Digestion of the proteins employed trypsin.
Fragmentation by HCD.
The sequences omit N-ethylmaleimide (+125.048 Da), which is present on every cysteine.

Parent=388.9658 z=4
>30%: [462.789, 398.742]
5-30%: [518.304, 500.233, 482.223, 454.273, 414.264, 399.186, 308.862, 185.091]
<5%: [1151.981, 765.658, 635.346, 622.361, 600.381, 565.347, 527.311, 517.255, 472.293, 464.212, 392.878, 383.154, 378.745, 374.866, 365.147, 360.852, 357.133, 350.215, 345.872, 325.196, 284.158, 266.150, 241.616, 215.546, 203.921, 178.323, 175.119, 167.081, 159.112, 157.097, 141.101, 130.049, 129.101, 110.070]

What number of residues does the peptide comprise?
14 residues long.

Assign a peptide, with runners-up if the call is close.
PSVDTEPARPSLRK
Match confidence: almost certain

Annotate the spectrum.
600.381 y5
378.745 y6++ +R
414.264 y7++ +A
462.789 y8++ +P
308.862 y8+++
527.311 y9++ +E
635.346 y11++ +DT
185.091 b2 +PS
284.158 b3 +V
399.186 b4 +D
500.233 b5 +T
129.101 y1-H2O
454.273 y8-NH3++
518.304 y9-H2O++
167.081 b2-H2O
266.150 b3-H2O
482.223 b5-H2O
157.097 a2
325.196 int(PAR)
622.361 int(PARPSL)

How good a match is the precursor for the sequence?
theoretical_mz=388.9665; error=-1.8 ppm.

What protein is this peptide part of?
BY PROTMAP: gi|342319282|gb|EGU11231.1| Metallopeptidase MepB [Rhodotorula glutinis ATCC 204091] (FGENESH: predicted gene_1.795, A0A0K3C5I1, Rhodotorula toruloides), residues 806 to 819 (not unique: other genes encoding it, 2).

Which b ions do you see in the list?
b2, b3, b4 and b5.

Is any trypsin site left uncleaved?
Yes, 1; the enzyme did not cut after R13.